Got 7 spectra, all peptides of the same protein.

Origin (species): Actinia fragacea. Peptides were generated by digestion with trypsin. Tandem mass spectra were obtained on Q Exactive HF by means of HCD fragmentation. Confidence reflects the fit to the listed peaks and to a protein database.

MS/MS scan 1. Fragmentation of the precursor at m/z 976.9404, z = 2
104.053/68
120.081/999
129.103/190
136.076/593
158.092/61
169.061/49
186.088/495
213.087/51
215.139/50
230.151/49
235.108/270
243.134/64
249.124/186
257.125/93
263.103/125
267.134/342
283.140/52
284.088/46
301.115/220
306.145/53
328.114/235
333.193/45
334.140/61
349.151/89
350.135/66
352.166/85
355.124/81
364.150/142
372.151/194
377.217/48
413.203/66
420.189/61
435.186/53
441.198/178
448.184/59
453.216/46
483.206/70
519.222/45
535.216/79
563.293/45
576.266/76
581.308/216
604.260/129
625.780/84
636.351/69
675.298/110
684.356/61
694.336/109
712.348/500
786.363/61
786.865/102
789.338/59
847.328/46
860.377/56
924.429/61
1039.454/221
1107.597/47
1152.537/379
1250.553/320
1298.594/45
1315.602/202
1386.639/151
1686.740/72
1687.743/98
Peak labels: y2 +FT = 267.13, b2 +KT = 230.15, b3 +F = 377.22, b5 +GF = 581.31, b6 +M = 712.35, b8 +PD = 924.43, b9 +D = 1039.45, b10 +L = 1152.54, b11 +Y = 1315.60, b12 +A = 1386.64, b14^2 +NA = 786.36, b15 +D = 1686.74, y2-H2O = 249.12, y3-H2O = 364.15, y4-H2O = 435.19, b5-H2O = 563.29, b6-H2O = 694.34, a6 = 684.36, internal AN-CO = 158.09, internal AN = 186.09, internal PD = 213.09, internal YA = 235.11, internal ANA = 257.13, internal DF = 263.10, internal NAD = 301.12, internal TFG = 306.15, internal PDD = 328.11, internal ADF = 334.14, internal YAN = 349.15, internal FGF = 352.17, internal ANAD = 372.15, internal YANA = 420.19, internal PDDL = 441.20, internal NADF = 448.18, internal TFGF = 453.22, internal FGFM = 483.21, internal PDDLY = 604.26, internal PDDLYA = 675.30, M immonium = 104.05, F immonium = 120.08, Y immonium = 136.08, b14^2 isotope = 786.87, b15 isotope = 1687.74
Top hit: KTFGFMPDDLYANADFT
Conf.: 0.99

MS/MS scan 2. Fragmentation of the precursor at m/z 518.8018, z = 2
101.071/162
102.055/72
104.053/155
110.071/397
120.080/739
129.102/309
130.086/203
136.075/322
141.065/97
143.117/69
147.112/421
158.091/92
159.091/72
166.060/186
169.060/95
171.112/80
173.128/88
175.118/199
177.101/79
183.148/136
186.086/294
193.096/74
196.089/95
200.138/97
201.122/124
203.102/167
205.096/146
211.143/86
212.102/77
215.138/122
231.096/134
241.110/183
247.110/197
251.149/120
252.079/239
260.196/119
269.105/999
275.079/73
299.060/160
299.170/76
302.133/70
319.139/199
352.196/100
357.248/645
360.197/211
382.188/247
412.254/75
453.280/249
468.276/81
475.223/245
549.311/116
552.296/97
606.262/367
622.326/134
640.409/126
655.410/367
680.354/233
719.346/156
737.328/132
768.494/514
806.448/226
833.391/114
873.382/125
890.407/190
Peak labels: y1 +K = 147.11, y2 +L = 260.20, y3 +P = 357.25, y6 +GIQ = 655.41, y7 +L = 768.49, y8^2 +H = 453.28, b2 +MH = 269.11, b3 +L = 382.19, b5 +GI = 552.30, b6 +Q = 680.35, y1-H2O = 129.10, y1-NH3 = 130.09, y4-NH3 = 468.28, a2 = 241.11, internal GIQ = 299.17, internal LGIQ = 412.25, Q immonium = 101.07, M immonium = 104.05, H immonium = 110.07
Top hit: MHLGIQPLK
Conf.: 0.99

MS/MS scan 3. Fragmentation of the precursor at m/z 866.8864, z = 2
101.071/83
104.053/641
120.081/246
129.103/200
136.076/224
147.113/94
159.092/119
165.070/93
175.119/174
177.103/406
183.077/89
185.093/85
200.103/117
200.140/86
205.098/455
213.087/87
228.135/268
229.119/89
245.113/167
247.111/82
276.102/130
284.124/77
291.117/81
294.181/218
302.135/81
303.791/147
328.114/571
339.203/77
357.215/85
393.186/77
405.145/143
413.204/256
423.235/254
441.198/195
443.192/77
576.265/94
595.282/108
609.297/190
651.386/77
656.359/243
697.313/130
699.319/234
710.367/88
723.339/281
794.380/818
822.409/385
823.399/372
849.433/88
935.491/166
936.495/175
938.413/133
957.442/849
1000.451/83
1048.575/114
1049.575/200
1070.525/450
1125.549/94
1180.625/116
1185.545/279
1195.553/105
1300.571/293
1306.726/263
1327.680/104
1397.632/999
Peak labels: y1 +R = 175.12, y3 +FT = 423.24, y5 +AD = 609.30, y6 +N = 723.34, y7 +A = 794.38, y8 +Y = 957.44, y9 +L = 1070.53, y10 +D = 1185.55, y11 +D = 1300.57, y12 +P = 1397.63, y12^2 = 699.32, b2 +GF = 205.10, a2 = 177.10, internal PD-CO = 185.09, internal PD = 213.09, internal DL = 229.12, internal PDD = 328.11, internal PDDL = 441.20, M immonium = 104.05, F immonium = 120.08, Y immonium = 136.08
Top hit: GFMPDDLYANADFTR
Conf.: 0.99

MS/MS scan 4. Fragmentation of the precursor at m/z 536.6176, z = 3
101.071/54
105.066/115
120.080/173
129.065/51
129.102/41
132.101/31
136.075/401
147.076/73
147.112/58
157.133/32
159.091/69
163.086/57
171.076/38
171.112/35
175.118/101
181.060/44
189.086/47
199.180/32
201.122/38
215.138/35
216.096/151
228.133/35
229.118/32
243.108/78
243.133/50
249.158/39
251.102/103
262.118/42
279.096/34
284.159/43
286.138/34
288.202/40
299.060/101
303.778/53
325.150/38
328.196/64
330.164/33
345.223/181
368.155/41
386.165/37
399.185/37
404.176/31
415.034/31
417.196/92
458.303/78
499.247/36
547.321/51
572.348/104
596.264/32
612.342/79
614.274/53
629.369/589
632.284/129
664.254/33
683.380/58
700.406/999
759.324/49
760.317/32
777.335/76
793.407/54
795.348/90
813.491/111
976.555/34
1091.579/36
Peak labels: y1 +R = 175.12, y2 +L = 288.20, y3 +G = 345.22, y4 +L = 458.30, y5 +N = 572.35, y6 +G = 629.37, y7 +A = 700.41, y8 +I = 813.49, y9 +Y = 976.56, y10 +D = 1091.58, b2 +SQ = 216.10, b4 +ST = 404.18, b6 +LD = 632.28, b7 +Y = 795.35, y3-NH3 = 328.20, y6-NH3 = 612.34, y7-NH3 = 683.38, b4-H2O = 386.17, b5-H2O = 499.25, b6-H2O = 614.27, b7-H2O = 777.34, internal AG = 129.07, internal ST-H2O = 171.08, internal LG = 171.11, internal ST = 189.09, internal LD-CO = 201.12, internal TL = 215.14, internal NL = 228.13, internal LD = 229.12, internal AGN = 243.11, internal DY-CO = 251.10, internal DY = 279.10, internal TLD = 330.16, internal STLD = 417.20, Q immonium = 101.07, Y immonium = 136.08
Top hit: SQSTLDYIAGNLGLR
Conf.: 0.99

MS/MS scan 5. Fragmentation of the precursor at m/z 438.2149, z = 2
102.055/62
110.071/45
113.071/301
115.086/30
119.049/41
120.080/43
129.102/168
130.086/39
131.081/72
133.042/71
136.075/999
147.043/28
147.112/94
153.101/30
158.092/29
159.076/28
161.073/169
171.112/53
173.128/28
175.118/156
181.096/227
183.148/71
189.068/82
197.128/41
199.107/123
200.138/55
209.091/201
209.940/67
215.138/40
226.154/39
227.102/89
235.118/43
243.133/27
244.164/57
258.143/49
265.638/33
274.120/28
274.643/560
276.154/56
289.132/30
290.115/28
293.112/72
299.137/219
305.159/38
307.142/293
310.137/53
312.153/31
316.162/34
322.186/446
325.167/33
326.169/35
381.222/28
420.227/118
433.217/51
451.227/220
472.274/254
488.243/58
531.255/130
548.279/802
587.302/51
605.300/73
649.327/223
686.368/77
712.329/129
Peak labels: y1 +R = 175.12, y2 +F = 322.19, y3 +E = 451.23, y4 +P = 548.28, y4^2 = 274.64, y5 +T = 649.33, y5^2 = 325.17, b2 +EP = 227.10, y1-NH3 = 158.09, y2-NH3 = 305.16, y3-H2O = 433.22, y4-NH3 = 531.26, y4-H2O^2 = 265.64, y5-H2O^2 = 316.16, b2-H2O = 209.09, b3-H2O = 310.14, a1 = 102.06, a2 = 199.11, F immonium = 120.08
Top hit: EPTPEFR
Conf.: 0.99

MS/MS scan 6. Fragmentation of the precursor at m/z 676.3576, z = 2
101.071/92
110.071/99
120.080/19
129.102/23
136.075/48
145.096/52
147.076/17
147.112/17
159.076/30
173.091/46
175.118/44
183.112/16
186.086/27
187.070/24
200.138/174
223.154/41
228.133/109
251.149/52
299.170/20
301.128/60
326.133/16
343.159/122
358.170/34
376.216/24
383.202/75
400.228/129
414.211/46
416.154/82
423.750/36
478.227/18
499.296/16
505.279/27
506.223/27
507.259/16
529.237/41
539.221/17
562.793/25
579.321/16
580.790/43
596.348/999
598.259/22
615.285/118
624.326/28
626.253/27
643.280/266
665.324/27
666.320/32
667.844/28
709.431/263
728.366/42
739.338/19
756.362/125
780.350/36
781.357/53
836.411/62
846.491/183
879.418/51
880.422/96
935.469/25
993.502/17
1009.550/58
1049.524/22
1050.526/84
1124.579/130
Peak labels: y1 +R = 175.12, y4 +PGA = 400.23, y5 +V = 499.30, y6 +P = 596.35, y7 +I = 709.43, y8 +H = 846.49, y8^2 = 423.75, y9 +Y = 1009.55, y9^2 = 505.28, y10 +D = 1124.58, y10^2 = 562.79, b2 +NI = 228.13, b3 +D = 343.16, b4 +Y = 506.22, b5 +H = 643.28, b6 +I = 756.36, y4-NH3 = 383.20, y6-NH3 = 579.32, b3-NH3 = 326.13, b5-NH3 = 626.25, b6-NH3 = 739.34, b11-NH3^2 = 580.79, a2 = 200.14, a4 = 478.23, a5 = 615.29, a6 = 728.37, parent-NH3^2 = 667.84, internal HI-CO = 223.15, internal HI = 251.15, internal YH = 301.13, internal YHI = 414.21, internal DYH = 416.15, internal IDYH = 529.24, H immonium = 110.07, Y immonium = 136.08
Top hit: NIDYHIPVPGAR
Conf.: 0.99

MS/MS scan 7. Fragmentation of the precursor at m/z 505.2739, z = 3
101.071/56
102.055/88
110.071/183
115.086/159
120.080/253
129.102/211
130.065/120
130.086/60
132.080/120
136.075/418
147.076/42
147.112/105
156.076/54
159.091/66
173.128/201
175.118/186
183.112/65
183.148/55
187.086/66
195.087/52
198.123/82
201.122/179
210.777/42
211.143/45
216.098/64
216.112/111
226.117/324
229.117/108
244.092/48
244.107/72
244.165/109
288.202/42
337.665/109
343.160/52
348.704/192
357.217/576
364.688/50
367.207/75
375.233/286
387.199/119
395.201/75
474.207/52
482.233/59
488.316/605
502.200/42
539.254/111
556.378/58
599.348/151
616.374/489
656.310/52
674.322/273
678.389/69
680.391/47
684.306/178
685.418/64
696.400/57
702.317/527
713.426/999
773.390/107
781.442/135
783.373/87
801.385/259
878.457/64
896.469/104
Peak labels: y1 +R = 175.12, y2 +I = 288.20, y3 +S = 375.23, y4 +I = 488.32, y5 +Q = 616.37, y6 +P = 713.43, y6^2 = 357.22, b2 +SL = 201.12, b4 +GH = 395.20, b5 +S = 482.23, b6 +G = 539.25, b7 +Y = 702.32, b8 +V = 801.39, y5-NH3 = 599.35, y6-NH3 = 696.40, y6-NH3^2 = 348.70, b2-H2O = 183.11, b7-H2O = 684.31, b8-H2O = 783.37, a2 = 173.13, a4 = 367.21, a7 = 674.32, a8 = 773.39, internal GH = 195.09, internal PQ-CO = 198.12, internal PQ = 226.12, Q immonium = 101.07, H immonium = 110.07, Y immonium = 136.08
Top hit: SLGHSGYVPQISIR
Conf.: 0.99

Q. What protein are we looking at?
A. beta-N-acetylhexosaminidase (LOC116300351, A0A6P8IF06, Actinia tenebrosa).